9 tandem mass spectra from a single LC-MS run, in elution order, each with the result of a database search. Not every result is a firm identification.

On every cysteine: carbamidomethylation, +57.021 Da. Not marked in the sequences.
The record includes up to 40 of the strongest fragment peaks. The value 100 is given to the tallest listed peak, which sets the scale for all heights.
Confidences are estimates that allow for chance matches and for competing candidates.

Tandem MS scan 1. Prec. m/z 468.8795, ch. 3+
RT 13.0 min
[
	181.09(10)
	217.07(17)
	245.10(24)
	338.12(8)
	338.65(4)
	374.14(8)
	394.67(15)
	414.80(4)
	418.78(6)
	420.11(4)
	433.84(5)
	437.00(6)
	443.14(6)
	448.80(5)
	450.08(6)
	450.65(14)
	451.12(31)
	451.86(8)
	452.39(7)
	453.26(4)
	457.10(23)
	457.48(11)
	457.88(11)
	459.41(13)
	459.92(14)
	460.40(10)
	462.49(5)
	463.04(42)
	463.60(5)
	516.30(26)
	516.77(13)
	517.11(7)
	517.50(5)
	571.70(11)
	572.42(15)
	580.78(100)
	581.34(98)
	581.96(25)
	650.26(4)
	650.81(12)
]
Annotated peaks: a_2 = 217.07 | b_2 = 245.10 | y_5²⁺ = 338.12 | b_3 = 374.14 | y_6²⁺ = 394.67 | y_7²⁺ = 459.41 | precursor-H2O³⁺ = 463.04 | y_8²⁺ = 516.30 | y_9²⁺ = 580.78
Peptide call: DEENELDQEKR (confidence 0.99)
Bonds covered: 5 of 10 | Protein: Microprocessor complex subunit DGCR8 (DGCR8, Q8WYQ5)

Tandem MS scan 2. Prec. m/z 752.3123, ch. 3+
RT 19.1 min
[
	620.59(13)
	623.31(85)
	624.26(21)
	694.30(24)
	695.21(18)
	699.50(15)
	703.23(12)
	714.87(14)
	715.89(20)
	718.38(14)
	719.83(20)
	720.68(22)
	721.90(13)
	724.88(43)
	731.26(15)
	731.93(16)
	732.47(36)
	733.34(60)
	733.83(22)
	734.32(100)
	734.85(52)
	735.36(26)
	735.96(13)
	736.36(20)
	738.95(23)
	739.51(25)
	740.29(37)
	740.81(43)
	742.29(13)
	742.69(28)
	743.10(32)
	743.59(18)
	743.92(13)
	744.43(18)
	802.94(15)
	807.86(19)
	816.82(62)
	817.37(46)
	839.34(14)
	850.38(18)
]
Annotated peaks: y_5 = 623.31 | y_5 iso1 = 624.26 | b_14²⁺ = 703.23 | b_7 = 732.47 | b_16²⁺ = 816.82 | y_7 = 850.38
Peptide call: YGGDSDHPSDGETSVQPM(ox)MTK (confidence 0.30); else YGGDSDHPSDGETSVQPMM(ox)TK (confidence 0.30)

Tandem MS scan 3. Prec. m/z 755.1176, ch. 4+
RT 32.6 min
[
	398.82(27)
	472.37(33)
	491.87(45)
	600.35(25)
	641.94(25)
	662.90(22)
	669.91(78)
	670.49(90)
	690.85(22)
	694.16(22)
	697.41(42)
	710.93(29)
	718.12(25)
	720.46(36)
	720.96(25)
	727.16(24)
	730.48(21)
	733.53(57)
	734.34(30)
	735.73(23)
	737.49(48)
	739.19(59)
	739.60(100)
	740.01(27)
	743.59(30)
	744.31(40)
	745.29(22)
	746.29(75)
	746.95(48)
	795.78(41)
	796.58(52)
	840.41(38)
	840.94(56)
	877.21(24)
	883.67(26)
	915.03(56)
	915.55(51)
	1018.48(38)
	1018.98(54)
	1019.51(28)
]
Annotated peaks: y_7²⁺ = 398.82 | y_4 = 472.37 | y_5 = 600.35 | y_13²⁺ = 669.91 | y_14²⁺ = 720.46 | b_12²⁺ = 733.53 | y_22³⁺ = 795.78 | y_7 = 796.58 | b_14²⁺ = 840.41 | y_8 = 883.67 | y_25³⁺ = 915.03 | b_18²⁺ = 1018.48
Peptide call: M(ox)KDNEEREQSSDLTPSGDVSPVKPLSR (confidence 0.90)
Bonds covered: 10 of 26 | Protein: Microprocessor complex subunit DGCR8 (DGCR8, Q8WYQ5)

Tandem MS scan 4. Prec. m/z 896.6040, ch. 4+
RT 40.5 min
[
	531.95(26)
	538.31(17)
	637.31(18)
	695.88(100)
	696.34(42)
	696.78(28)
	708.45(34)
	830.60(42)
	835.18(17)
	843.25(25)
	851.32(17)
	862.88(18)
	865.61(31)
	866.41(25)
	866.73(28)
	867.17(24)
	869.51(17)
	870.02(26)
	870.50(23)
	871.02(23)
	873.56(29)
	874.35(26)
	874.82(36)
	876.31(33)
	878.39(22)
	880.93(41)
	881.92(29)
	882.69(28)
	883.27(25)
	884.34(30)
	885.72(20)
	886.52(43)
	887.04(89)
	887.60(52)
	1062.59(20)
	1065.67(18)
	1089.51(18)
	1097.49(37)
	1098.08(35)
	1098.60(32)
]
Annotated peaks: -
Peptide call: unidentified

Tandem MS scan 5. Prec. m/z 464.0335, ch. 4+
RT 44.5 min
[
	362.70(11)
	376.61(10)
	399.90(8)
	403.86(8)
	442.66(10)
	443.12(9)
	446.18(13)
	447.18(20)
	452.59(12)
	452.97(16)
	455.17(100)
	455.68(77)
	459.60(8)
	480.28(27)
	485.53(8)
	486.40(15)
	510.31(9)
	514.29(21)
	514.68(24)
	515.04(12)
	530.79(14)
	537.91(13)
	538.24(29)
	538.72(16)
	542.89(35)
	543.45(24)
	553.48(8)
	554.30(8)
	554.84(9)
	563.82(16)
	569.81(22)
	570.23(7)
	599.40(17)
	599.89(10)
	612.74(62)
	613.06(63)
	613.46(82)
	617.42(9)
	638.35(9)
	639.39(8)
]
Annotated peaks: precursor-H2O⁴⁺ = 459.60 | y_4 = 480.28 | y_8²⁺ = 486.40 | b_5-H2O = 510.31 | y_9²⁺ = 542.89 | y_10²⁺ or y_5-H2O = 599.40 | y_5 = 617.42
Peptide call: QLASQKILQLLHPHVK (confidence 0.99)
Bonds covered: 4 of 15 | Protein: Microprocessor complex subunit DGCR8 (DGCR8, Q8WYQ5)

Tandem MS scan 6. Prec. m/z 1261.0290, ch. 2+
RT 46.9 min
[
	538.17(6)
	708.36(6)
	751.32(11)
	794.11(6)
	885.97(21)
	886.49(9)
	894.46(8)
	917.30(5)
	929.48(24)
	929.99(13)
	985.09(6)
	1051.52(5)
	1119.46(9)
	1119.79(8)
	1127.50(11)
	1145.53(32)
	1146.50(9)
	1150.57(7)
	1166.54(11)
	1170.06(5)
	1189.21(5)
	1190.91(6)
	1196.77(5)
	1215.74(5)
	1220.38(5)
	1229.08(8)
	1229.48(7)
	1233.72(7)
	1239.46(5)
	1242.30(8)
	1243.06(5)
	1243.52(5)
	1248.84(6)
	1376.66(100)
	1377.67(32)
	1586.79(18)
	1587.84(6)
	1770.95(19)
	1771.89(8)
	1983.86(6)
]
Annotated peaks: y_4 = 538.17 | y_6 = 708.36 | b_6 = 751.32 | y_15²⁺ = 794.11 | y_17²⁺ = 885.97 | y_8 = 894.46 | b_8-H2O = 917.30 | y_18²⁺ = 929.48 | y_19-H2O²⁺ = 985.09 | y_20²⁺ = 1051.52 | y_11 = 1119.46 | b_10-H2O = 1127.50 | b_10 = 1145.53 | b_10 iso1 = 1146.50 | y_22²⁺ = 1166.54 | y_13 = 1376.66 | y_13 iso1 = 1377.67 | y_15 = 1586.79 | y_15 iso1 = 1587.84 | y_17 = 1770.95 | y_17 iso1 = 1771.89 | b_19 = 1983.86
Peptide call: (ac)-M(ox)ETDESPSPLPCGPAGEAVM(ox)ESR (confidence 0.99)
Bonds covered: 10 of 22 | Protein: Microprocessor complex subunit DGCR8 (DGCR8, Q8WYQ5)

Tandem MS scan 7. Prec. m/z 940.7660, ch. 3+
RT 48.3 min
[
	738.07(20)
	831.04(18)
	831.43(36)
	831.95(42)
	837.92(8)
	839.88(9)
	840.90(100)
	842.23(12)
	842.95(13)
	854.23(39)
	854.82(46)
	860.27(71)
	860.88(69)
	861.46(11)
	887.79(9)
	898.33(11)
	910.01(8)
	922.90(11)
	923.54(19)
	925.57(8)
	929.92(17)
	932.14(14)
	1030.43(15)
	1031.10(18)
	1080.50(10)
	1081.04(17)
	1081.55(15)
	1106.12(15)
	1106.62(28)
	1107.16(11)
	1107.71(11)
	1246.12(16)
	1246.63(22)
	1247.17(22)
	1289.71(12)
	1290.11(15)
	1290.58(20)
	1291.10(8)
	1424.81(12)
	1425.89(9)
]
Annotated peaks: y_24³⁺ = 831.43 | y_25³⁺ = 860.27 | y_17²⁺ = 922.90 | b_20²⁺ or y_20²⁺ = 1030.43 | y_21²⁺ = 1080.50 | y_10 = 1106.62 | y_24²⁺ = 1246.12 | y_25²⁺ = 1289.71
Peptide call: LESPSFTGTGDTEIAHATEDLENNGSK (confidence 0.60)

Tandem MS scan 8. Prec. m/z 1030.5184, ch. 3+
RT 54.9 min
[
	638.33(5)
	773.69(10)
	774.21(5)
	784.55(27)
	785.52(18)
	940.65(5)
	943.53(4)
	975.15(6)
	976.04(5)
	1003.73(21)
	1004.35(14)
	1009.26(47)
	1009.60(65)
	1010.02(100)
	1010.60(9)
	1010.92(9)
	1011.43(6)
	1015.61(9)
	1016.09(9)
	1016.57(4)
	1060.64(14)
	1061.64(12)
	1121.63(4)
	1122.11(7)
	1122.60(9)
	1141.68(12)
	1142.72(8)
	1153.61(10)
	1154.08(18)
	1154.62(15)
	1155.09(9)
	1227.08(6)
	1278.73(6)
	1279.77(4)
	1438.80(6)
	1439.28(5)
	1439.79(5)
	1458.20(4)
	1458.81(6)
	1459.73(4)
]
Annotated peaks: b_6 = 638.33 | b_14-H2O²⁺ = 773.69 | y_6 = 784.55 | y_8 = 940.65 | b_17²⁺ = 975.15 | y_9-H2O = 1009.60 | y_17²⁺ = 1015.61 | b_10 = 1060.64 | b_10 iso1 = 1061.64 | y_19²⁺ = 1121.63 | y_10 = 1141.68 | y_10 iso1 = 1142.72 | b_21²⁺ = 1153.61 | y_11 = 1278.73 | y_11 iso1 = 1279.77 | y_25²⁺ = 1438.80 | b_26²⁺ = 1458.20
Peptide call: GRPPTEPLPDGWIM(ox)TFHNSGVPVYLHR (confidence 0.90)
Bonds covered: 9 of 26 | Protein: Microprocessor complex subunit DGCR8 (DGCR8, Q8WYQ5)

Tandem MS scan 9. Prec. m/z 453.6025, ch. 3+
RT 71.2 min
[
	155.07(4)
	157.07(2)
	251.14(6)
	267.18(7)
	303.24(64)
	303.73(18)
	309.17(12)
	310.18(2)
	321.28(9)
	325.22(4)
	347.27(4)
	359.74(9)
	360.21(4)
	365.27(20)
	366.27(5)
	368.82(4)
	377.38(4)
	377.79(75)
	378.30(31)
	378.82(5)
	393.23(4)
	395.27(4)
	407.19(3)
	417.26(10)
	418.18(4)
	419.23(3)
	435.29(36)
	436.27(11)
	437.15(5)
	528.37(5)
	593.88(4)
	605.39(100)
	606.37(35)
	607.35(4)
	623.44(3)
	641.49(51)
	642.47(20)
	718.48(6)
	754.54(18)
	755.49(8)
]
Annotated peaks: b_2-H2O = 155.07 | y_5²⁺ = 303.24 | b_6²⁺ = 321.28 | y_6²⁺ = 359.74 | b_7-H2O²⁺ = 368.82 | b_7²⁺ = 377.79 | y_3 = 393.23 | b_8-H2O²⁺ = 417.26 | b_5 = 528.37 | y_10²⁺ = 593.88 | y_5 = 605.39 | y_5 iso1 = 606.37 | b_6-H2O = 623.44 | b_6 = 641.49 | b_6 iso1 = 642.47 | y_6 = 718.48 | b_7 = 754.54 | b_7 iso1 = 755.49
Peptide call: ATLEILIPDFVK (confidence 0.90)
Bonds covered: 5 of 11 | Protein: Microprocessor complex subunit DGCR8 (DGCR8, Q8WYQ5)

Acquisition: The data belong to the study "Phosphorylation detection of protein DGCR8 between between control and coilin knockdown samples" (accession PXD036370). Material from Homo sapiens was analysed. The study identifies and quantifies phosphorylated peptides of the protein DGCR8 in control cells and in cells with coilin knocked down. DGCR8 was isolated as a band on an SDS-PAGE gel, digested in the gel and analysed by LC-MS/MS. There is one run per condition. The sample: material: DGCR8 protein gel band; genotype: control; extract: in-gel tryptic digest. The protein sample was treated with trypsin for digestion. Fragment spectra were generated by CID and measured on Orbitrap Fusion. Low-resolution MS/MS; allow 0.5 m/z on fragment masses.